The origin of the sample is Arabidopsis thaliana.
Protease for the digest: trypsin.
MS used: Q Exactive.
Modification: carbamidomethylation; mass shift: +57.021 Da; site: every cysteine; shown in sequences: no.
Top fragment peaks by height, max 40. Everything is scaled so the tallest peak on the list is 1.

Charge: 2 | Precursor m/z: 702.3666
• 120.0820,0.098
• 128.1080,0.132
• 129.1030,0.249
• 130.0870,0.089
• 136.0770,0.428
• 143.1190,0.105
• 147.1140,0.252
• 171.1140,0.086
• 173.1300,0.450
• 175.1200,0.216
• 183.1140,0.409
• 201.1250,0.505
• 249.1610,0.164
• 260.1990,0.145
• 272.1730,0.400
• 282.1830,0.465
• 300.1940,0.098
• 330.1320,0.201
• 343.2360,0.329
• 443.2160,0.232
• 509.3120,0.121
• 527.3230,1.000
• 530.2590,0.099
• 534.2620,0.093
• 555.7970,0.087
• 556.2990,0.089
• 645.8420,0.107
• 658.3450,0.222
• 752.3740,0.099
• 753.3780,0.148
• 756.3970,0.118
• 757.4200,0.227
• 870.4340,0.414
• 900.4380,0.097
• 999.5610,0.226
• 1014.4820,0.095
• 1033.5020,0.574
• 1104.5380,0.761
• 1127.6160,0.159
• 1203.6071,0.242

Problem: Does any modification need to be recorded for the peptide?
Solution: None to report.

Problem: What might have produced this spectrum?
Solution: VTVAYNNDPSPVK (very strong)

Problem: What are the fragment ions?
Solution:
m/z 129.1030: y1-H2O
m/z 130.0870: y1-NH3
m/z 136.0770: imm Y
m/z 143.1190: int. VA-CO
m/z 147.1140: y1
m/z 171.1140: int. VA
m/z 173.1300: a2
m/z 183.1140: b2-H2O
m/z 201.1250: b2
m/z 282.1830: b3-H2O
m/z 300.1940: b3
m/z 343.2360: y3
m/z 509.3120: y5-H2O
m/z 527.3230: y5
m/z 756.3970: y7
m/z 870.4340: y8
m/z 1033.5020: y9
m/z 1104.5380: y10
m/z 1203.6071: y11

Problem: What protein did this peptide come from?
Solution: Aspartate aminotransferase, cytoplasmic isozyme 1 (ASP2, P46645), residues 19 to 31; it is shared, with other genes numbering 1.

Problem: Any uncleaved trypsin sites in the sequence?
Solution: No missed cleavages.

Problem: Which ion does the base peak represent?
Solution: m/z 527.3230 is assigned as y5, that is, the last 5 residues (PSPVK), charge 1+.